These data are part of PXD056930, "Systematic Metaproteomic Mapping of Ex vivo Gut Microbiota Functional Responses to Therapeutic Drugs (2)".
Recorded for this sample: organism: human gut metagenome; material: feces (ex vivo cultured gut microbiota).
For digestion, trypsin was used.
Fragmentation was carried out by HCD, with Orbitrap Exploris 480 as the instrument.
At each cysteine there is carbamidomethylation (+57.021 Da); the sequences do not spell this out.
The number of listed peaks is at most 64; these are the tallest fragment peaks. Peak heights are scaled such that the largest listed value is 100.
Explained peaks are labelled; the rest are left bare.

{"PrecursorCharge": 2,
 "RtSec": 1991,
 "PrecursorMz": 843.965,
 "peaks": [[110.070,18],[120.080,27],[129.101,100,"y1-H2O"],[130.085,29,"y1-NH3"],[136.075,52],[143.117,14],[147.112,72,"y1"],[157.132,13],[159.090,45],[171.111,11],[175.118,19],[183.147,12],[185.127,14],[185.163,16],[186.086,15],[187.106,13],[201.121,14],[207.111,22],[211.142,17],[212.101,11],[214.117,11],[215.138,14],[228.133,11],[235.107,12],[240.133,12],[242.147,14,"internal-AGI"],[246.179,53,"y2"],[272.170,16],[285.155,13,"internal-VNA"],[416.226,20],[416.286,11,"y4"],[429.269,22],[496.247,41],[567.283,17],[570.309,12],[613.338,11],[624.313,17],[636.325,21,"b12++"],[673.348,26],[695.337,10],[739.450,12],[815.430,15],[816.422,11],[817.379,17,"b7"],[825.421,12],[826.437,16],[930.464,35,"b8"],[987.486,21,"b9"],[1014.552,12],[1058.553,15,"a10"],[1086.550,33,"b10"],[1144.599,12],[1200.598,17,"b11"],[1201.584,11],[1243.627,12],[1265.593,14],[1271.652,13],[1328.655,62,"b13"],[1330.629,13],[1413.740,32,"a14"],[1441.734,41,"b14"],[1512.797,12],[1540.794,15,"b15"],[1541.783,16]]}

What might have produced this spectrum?
GMTREELIGVNAGIVK - 99%

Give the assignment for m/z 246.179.
The signal at m/z 246.179 is annotated y2: the last 2 residues (VK), charge 1+.

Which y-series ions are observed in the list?
y1, y2 and y4.

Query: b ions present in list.
b7, b8, b9, b10, b11, b12, b13, b14 and b15.